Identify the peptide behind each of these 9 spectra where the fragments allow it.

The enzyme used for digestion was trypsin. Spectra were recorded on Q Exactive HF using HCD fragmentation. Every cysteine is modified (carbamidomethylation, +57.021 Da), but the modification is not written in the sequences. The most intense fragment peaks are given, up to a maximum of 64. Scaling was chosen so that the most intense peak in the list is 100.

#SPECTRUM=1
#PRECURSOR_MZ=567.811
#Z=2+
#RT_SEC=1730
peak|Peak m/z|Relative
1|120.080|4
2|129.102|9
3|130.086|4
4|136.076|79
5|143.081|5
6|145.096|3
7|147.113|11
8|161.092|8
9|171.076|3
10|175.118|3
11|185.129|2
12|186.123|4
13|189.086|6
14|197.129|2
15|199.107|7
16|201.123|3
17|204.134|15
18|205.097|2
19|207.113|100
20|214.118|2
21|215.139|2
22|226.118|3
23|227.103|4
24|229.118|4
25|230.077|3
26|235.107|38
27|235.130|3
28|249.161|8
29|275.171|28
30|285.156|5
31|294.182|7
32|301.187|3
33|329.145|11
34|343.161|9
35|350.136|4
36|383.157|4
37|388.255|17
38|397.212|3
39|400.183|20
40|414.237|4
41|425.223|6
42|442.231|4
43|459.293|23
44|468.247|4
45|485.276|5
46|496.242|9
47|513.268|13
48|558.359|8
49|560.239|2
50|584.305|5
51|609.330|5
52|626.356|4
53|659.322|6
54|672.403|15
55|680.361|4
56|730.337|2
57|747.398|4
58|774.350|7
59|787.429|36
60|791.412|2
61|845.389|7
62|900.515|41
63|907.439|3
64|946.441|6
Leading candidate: AYLDNVAIAGK
Posterior probability: 0.99
Calculated mass: 1133.6081 Da
Bond coverage: 9 of 10
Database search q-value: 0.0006
Residues the ladder does not order: A1-Y2
Peak assignments:
  129.102 y_1-H2O
  130.086 y_1-NH3
  136.076 Imm-Y
  147.113 y_1
  185.129 int AI
  186.123 y_2-H2O
  201.123 int LD-CO
  204.134 y_2
  207.113 a_2
  214.118 int NV
  229.118 int LD
  230.077 int DN
  235.107 b_2
  275.171 y_3
  285.156 int NVA
  329.145 int DNV
  343.161 int LDN
  388.255 y_4
  400.183 int DNVA
  442.231 int LDNV
  459.293 y_5
  558.359 y_6
  560.239 b_5-NH3
  672.403 y_7
  730.337 b_7-NH3
  787.429 y_8
  900.515 y_9

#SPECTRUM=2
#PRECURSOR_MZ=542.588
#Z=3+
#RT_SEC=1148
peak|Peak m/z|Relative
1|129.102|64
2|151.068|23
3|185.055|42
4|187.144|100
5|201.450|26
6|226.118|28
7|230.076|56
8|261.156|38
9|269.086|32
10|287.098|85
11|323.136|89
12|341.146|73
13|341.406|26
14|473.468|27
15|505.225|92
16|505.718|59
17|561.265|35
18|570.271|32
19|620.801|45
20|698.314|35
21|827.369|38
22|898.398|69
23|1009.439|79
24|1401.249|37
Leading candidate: DNGVTIQAEHNGENK
Posterior probability: 0.99
Calculated mass: 1624.7441 Da
Bond coverage: 9 of 14
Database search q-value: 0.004
Residues the ladder does not order: D1-N2, I6-Q7, N11-E13, N14-K15
Peak assignments:
  129.102 y_1-H2O
  230.076 b_2
  261.156 y_2
  269.086 b_3-H2O
  287.098 b_3
  341.146 y_6-NH3^2
  505.225 y_9-NH3^2
  561.265 y_5
  570.271 y_10^2
  620.801 y_11^2
  698.314 y_6
  827.369 y_7
  898.398 y_8
  1009.439 y_9-NH3

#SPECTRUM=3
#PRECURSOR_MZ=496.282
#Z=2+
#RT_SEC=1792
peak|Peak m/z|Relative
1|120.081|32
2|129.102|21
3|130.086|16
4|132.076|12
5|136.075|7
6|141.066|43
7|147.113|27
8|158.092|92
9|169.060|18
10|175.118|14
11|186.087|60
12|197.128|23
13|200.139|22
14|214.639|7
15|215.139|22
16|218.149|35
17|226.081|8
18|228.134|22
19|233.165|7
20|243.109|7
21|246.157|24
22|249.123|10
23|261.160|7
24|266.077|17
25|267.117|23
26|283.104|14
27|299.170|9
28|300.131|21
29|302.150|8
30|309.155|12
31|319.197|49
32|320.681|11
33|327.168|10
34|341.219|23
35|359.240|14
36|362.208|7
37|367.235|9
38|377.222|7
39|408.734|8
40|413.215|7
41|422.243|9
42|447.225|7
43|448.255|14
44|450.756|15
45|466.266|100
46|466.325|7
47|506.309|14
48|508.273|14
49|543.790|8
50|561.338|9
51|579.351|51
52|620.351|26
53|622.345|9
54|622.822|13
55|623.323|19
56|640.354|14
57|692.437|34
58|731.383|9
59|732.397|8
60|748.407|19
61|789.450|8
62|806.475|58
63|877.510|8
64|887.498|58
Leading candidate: NANLIFTAK
Posterior probability: 0.99
Calculated mass: 990.5498 Da
Bond coverage: 8 of 8
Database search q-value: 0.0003
Residues the ladder does not order: none
Peak assignments:
  120.081 Imm-F
  129.102 y_1-H2O
  130.086 y_1-NH3
  147.113 y_1
  158.092 a_2
  169.060 b_2-NH3
  186.087 b_2
  200.139 y_2-H2O
  218.149 y_2
  228.134 int NL
  233.165 int IF-CO
  249.123 int FT
  261.160 int IF
  283.104 b_3-NH3
  299.170 int ANL
  300.131 b_3
  319.197 y_3
  341.219 int NLI
  362.208 int IFT
  413.215 b_4
  448.255 y_4-H2O
  466.266 y_4
  561.338 y_5-H2O
  579.351 y_5
  692.437 y_6
  789.450 y_7-NH3
  806.475 y_7
  877.510 y_8

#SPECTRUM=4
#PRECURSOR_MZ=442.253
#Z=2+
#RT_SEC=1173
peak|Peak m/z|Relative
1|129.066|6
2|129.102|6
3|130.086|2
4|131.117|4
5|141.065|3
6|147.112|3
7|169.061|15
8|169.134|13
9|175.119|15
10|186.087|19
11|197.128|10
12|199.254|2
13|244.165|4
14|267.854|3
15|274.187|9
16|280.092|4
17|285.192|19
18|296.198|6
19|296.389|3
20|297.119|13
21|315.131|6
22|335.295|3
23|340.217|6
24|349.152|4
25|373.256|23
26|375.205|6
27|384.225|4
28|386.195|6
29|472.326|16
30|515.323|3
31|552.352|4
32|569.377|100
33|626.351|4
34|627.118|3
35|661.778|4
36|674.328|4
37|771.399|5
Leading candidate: EGQPVVVR
Posterior probability: 0.99
Calculated mass: 882.4923 Da
Bond coverage: 5 of 7
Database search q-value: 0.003
Residues the ladder does not order: E1-Q3
Peak assignments:
  169.061 b_2-H2O
  169.134 int PV-CO
  175.119 y_1
  186.087 int GQ
  197.128 int PV
  274.187 y_2
  285.192 y_5^2
  296.198 int PVV
  297.119 b_3-H2O
  315.131 b_3
  373.256 y_3
  472.326 y_4
  552.352 y_5-NH3
  569.377 y_5

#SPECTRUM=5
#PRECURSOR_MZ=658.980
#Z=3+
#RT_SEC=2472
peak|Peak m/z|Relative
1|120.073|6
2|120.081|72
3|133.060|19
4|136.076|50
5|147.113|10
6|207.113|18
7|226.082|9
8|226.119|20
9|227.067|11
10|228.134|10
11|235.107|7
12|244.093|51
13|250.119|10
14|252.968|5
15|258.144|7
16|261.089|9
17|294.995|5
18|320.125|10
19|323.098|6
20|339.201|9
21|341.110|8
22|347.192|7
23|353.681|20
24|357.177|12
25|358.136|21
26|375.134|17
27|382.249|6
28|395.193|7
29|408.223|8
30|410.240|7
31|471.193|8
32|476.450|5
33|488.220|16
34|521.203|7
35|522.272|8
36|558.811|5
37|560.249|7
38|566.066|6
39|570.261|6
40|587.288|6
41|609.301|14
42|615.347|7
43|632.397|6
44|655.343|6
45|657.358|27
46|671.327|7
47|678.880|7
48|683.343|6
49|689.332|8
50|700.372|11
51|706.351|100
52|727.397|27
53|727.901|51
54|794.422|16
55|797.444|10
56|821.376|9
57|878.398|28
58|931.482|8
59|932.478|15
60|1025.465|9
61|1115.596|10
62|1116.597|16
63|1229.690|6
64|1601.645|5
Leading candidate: LNEMIVYSFGDPSNNFK
Posterior probability: 0.98
Calculated mass: 1973.9193 Da
Bond coverage: 12 of 16
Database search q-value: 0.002
Residues the ladder does not order: L1-N2, I5-V6, Y7-S8, N15-F16
Peak assignments:
  120.081 Imm-F
  136.076 Imm-Y
  147.113 y_1
  207.113 int SF-CO
  226.082 int NE-H2O
  228.134 b_2
  235.107 int SF
  244.093 int NE
  261.089 int EM
  320.125 int FGD
  353.681 y_6^2
  357.177 b_3
  375.134 int NEM
  408.223 y_3
  471.193 b_4-NH3
  488.220 b_4
  522.272 y_4
  560.249 int PSNNF
  609.301 y_5
  683.343 b_6-NH3
  689.332 y_6-NH3
  700.372 b_6
  706.351 y_6
  821.376 y_7
  878.398 y_8
  1025.465 y_9

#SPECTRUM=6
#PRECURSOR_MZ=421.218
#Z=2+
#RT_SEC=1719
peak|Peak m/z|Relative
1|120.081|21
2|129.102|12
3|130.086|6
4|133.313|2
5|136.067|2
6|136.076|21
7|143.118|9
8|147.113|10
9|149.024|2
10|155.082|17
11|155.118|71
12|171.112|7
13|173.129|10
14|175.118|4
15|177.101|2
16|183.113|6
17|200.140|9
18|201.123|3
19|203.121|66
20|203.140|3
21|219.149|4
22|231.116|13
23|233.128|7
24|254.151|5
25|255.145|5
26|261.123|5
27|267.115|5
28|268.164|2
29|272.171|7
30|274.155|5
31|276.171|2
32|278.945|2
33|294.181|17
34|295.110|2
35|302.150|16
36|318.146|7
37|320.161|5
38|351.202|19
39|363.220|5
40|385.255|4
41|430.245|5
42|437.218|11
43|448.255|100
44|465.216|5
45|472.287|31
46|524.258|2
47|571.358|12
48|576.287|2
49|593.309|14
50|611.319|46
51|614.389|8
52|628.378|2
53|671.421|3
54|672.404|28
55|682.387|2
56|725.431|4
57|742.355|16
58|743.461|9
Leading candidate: VMYPGFK
Posterior probability: 0.99
Calculated mass: 840.4204 Da
Bond coverage: 6 of 6
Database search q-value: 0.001
Residues the ladder does not order: none
Peak assignments:
  120.081 Imm-F
  129.102 y_1-H2O
  130.086 y_1-NH3
  136.076 Imm-Y
  147.113 y_1
  155.082 int PG
  203.121 a_2
  231.116 b_2
  233.128 int YP-CO
  261.123 int YP
  267.115 int MY-CO
  276.171 y_2-H2O
  294.181 y_2
  295.110 int MY
  302.150 int PGF
  318.146 int YPG
  351.202 y_3
  430.245 y_4-H2O
  448.255 y_4
  465.216 int YPGF
  611.319 y_5
  742.355 y_6

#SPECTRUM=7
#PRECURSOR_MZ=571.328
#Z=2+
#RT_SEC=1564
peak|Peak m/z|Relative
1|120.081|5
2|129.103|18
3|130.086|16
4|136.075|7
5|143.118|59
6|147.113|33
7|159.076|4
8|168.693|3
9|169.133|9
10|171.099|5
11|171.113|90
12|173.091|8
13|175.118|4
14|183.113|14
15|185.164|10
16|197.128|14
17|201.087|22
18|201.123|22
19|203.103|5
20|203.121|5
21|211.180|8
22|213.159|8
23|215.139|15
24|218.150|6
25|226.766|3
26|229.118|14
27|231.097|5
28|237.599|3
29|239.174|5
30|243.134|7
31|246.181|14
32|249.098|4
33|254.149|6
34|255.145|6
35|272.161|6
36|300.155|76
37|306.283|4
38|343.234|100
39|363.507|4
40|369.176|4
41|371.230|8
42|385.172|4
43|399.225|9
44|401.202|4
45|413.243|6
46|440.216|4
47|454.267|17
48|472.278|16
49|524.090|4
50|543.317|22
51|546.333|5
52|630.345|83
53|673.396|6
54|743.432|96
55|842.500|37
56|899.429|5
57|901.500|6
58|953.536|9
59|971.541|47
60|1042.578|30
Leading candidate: VAEVLSAEPVK
Posterior probability: 0.99
Calculated mass: 1140.6390 Da
Bond coverage: 10 of 10
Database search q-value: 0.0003
Residues the ladder does not order: none
Peak assignments:
  129.103 y_1-H2O
  130.086 y_1-NH3
  143.118 a_2
  147.113 y_1
  159.076 int SA
  169.133 int PV-CO
  171.113 b_2
  173.091 int AE-CO
  183.113 int LS-H2O
  185.164 int VL-CO
  197.128 int PV
  201.087 int AE
  201.123 int LS
  213.159 int VL
  229.118 int EV
  246.181 y_2
  272.161 y_5^2
  300.155 b_3
  343.234 y_3
  371.230 a_4
  385.172 int SAEP
  399.225 b_4
  401.202 int LSAE
  413.243 y_8-NH3^2
  454.267 y_4-H2O
  472.278 y_4
  543.317 y_5
  630.345 y_6
  743.432 y_7
  842.500 y_8
  953.536 y_9-H2O
  971.541 y_9
  1042.578 y_10

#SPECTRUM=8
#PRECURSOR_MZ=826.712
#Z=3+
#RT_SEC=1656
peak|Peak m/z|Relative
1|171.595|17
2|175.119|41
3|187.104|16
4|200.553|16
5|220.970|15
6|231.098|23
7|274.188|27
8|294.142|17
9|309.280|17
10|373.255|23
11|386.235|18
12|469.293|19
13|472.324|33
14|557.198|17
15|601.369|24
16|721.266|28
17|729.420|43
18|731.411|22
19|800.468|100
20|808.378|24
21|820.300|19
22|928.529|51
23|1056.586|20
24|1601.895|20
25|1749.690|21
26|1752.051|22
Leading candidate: MM[Oxidation]QGQEITEEDNQQAQEVVVR
Posterior probability: 0.50
Also possible: M[Oxidation]MQGQEITEEDNQQAQEVVVR (0.45)
The fragments leave the site open.
Peak assignments, assuming the first:
  175.119 y_1
  231.098 int TE
  274.188 y_2
  373.255 y_3
  472.324 y_4
  601.369 y_5
  721.266 b_6
  729.420 y_6
  800.468 y_7
  928.529 y_8
  1056.586 y_9
  1749.690 b_15

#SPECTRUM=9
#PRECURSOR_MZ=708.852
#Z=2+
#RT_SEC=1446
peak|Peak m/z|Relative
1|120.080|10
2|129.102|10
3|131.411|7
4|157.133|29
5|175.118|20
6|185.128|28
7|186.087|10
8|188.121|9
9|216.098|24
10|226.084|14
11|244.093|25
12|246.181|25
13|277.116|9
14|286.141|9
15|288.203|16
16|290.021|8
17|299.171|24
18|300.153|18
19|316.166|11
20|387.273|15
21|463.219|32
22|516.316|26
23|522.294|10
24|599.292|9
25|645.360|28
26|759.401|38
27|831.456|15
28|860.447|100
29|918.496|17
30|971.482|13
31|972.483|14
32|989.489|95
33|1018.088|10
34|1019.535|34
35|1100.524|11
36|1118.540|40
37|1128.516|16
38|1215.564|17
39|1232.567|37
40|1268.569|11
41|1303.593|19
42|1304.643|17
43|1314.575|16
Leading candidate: LANEETNEEVLR
Posterior probability: 0.99
Calculated mass: 1415.6892 Da
Bond coverage: 11 of 11
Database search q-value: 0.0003
Residues the ladder does not order: none
Peak assignments:
  157.133 a_2
  175.118 y_1
  185.128 b_2
  186.087 int AN
  216.098 int TN
  226.084 int NE-H2O
  244.093 int NE
  288.203 y_2
  299.171 b_3
  387.273 y_3
  516.316 y_4
  645.360 y_5
  759.401 y_6
  860.447 y_7
  971.482 y_8-H2O
  972.483 y_8-H2O+i
  989.489 y_8
  1100.524 y_9-H2O
  1118.540 y_9
  1215.564 y_10-NH3
  1232.567 y_10
  1303.593 y_11